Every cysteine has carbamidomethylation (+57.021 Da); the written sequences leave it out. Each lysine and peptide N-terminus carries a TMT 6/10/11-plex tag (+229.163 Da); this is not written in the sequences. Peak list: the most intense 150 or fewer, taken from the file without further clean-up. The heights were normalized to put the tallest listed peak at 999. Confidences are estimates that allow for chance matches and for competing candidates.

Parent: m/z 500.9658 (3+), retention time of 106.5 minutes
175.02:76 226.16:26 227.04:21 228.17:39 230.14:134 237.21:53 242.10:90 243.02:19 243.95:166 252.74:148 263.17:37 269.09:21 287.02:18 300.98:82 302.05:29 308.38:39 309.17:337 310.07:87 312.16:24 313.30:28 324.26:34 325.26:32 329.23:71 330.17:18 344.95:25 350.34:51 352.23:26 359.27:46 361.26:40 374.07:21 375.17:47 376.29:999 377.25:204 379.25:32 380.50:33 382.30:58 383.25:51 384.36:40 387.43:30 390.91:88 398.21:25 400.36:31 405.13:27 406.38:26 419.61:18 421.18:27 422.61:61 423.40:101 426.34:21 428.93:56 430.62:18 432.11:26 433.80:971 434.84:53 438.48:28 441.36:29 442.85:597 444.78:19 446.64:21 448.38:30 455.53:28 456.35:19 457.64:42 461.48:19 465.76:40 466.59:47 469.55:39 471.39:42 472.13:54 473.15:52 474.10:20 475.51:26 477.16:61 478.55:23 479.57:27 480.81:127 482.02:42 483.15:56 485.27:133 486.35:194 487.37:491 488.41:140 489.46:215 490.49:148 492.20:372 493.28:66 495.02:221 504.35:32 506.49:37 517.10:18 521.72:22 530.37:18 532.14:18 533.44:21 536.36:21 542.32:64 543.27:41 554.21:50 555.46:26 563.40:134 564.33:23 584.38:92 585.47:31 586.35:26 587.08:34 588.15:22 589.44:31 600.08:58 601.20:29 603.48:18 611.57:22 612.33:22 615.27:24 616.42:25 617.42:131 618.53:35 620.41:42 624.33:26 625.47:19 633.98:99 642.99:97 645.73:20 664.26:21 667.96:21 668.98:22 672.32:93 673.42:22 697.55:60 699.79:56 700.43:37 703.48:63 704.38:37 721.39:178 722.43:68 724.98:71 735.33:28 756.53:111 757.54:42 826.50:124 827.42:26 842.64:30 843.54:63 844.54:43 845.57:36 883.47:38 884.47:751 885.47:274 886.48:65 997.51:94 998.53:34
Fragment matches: 252.74 is y2^2+ | 309.17 is y3^2+ | 329.23 is b1 | 376.29 is y1 | 377.25 is y1 M+1 | 390.91 is y4^2+ | 433.80 is b6-H2O^2+ | 442.85 is b6^2+ | 486.35 is y2-H2O | 492.20 is b2 | 493.28 is b2 M+1 | 495.02 is parent-H2O^3+ | 504.35 is y2 | 563.40 is b8^2+ | 617.42 is y3 | 618.53 is y3 M+1 | 620.41 is b4 | 721.39 is b5 | 722.43 is b5 M+1 | 884.47 is b6 | 885.47 is b6 M+1 | 997.51 is b7 | 998.53 is b7 M+1
Interpretation: VYGATYLQK
Chance of being right: 0.99
Also possible: none
Modified residues: only the fixed ones
Calculated monoisotopic mass: 1499.8754 Da
Bonds covered: 7 of 8
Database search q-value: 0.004
Species: Homo sapiens
Observed mass: 1499.876 Da
Stretches of unproven order: G3-A4

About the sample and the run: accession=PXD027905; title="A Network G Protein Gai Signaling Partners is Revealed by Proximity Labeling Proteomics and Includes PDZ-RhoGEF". Material from Homo sapiens was analysed. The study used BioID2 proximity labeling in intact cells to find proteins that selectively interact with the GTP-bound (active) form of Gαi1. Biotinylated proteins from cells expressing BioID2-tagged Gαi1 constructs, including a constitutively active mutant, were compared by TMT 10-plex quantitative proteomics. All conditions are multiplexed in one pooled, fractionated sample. enzyme=trypsin. Which instrument and fragmentation? Orbitrap Fusion and CID. Fragment m/z values are accurate only to about 0.5.